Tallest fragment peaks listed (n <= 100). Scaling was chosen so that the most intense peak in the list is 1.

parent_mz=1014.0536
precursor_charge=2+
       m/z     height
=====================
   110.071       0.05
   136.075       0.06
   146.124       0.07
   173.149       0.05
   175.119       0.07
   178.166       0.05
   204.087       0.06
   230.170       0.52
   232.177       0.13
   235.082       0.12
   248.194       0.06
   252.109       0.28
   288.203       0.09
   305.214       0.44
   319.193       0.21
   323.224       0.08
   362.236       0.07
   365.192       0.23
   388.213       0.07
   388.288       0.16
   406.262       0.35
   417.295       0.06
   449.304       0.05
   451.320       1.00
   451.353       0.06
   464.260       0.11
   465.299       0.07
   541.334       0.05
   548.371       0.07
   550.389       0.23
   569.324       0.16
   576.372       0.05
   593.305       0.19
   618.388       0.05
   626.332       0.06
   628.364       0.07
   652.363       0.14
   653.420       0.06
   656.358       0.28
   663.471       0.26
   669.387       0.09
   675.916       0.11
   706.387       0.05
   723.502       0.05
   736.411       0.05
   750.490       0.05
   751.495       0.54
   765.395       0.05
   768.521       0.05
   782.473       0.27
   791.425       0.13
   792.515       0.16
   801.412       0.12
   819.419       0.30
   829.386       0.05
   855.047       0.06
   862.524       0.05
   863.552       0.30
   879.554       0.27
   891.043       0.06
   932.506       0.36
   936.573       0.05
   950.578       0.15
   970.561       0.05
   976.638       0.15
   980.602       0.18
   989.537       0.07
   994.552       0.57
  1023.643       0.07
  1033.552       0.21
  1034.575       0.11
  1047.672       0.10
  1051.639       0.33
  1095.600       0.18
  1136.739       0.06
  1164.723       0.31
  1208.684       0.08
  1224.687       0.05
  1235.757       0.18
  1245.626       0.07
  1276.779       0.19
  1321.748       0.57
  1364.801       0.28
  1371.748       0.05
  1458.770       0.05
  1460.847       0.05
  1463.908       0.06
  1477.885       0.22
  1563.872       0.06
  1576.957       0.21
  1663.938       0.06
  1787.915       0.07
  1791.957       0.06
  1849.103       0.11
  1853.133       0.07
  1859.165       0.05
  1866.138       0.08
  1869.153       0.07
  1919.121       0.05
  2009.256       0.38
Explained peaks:
  451.320 y1
  669.387 y2
  782.473 y3
  994.552 y5
  1095.600 y6
  1208.684 y7
  1371.748 y8
  1458.770 y9
  406.262 b1
  569.324 b2
  656.358 b3
  819.419 b4
  932.506 b5
  1033.552 b6
  1245.626 b8
  652.363 y2-NH3
  801.412 b4-H2O
  541.334 a2
  628.364 a3
  791.425 a4
  136.075 imm. Y
  305.214 tag ion
Likeliest peptide: [TMTpro]-TYSYLTPDLW[Dioxidation]K[TMTpro] (90%)
Modifications: a TMTpro tag on the N-terminus, dioxidation on W10 and a TMTpro tag on K11
Elemental formula: C83[13C]14H145N15[15N]4O27
Precursor mass error: +0.9 ppm
Taxon: Mus musculus
Stretches of unproven order: P7-D8

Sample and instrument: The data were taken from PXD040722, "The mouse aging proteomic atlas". The sample was prepared from Mus musculus. Recorded for this sample: strain: C57BL/6J; genotype: wild type; mixed in run: ages 6, 15, 24 and 30 months. Enzymatic digestion was performed using trypsin. These spectra were measured on Orbitrap Fusion Lumos.